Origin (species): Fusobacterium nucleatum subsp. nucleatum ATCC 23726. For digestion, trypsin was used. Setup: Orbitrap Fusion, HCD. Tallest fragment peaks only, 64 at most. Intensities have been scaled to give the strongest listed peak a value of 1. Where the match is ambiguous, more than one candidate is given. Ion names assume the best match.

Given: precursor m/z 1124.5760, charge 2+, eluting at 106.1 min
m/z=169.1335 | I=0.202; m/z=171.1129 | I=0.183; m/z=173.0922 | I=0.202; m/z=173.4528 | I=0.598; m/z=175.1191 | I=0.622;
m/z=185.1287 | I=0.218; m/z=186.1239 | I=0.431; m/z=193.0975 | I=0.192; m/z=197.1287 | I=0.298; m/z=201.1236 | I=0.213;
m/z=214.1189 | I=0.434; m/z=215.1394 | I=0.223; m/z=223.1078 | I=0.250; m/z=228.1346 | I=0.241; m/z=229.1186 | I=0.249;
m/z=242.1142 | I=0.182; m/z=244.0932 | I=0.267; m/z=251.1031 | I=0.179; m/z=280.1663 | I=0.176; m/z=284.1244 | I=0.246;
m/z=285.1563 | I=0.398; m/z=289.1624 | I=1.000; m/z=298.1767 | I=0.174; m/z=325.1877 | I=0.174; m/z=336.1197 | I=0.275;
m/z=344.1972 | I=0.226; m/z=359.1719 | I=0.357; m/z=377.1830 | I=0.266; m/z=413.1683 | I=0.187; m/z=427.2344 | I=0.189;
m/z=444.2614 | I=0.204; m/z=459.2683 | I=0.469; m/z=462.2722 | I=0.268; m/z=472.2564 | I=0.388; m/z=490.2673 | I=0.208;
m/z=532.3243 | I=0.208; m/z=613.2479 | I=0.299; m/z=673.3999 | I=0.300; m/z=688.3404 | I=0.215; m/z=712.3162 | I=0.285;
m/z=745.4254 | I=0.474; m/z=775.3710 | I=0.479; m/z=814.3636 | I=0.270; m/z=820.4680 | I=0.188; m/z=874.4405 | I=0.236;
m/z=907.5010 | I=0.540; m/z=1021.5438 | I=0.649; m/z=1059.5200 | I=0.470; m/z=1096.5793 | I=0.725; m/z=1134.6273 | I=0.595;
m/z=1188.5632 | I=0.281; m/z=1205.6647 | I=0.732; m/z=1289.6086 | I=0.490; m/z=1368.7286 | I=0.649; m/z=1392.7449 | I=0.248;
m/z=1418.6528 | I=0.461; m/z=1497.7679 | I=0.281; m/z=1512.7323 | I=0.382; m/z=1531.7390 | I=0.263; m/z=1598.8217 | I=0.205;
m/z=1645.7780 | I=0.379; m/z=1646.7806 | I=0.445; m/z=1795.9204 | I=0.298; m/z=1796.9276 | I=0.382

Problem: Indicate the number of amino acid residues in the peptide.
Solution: The peptide has 21 residues.

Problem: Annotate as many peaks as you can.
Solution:
ion	m/z
y1	175.1191
y2	289.1624
y6	688.3404
y7	775.3710
y8	874.4405
y10	1059.5200
y11	1188.5632
y12	1289.6086
y13	1418.6528
y14	1531.7390
y15	1645.7780
b4	377.1830
b5	490.2673
b4-H2O	359.1719
b5-H2O	472.2564
a5	462.2722
internal-GQV	285.1563
y15 M+1	1646.7806

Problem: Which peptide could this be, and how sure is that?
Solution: AGFTLINLETEGQVSGNLDNR
Confidence: probable, 90%

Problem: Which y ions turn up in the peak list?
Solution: y1, y2, y6, y7, y8, y10, y11, y12, y13, y14 and y15.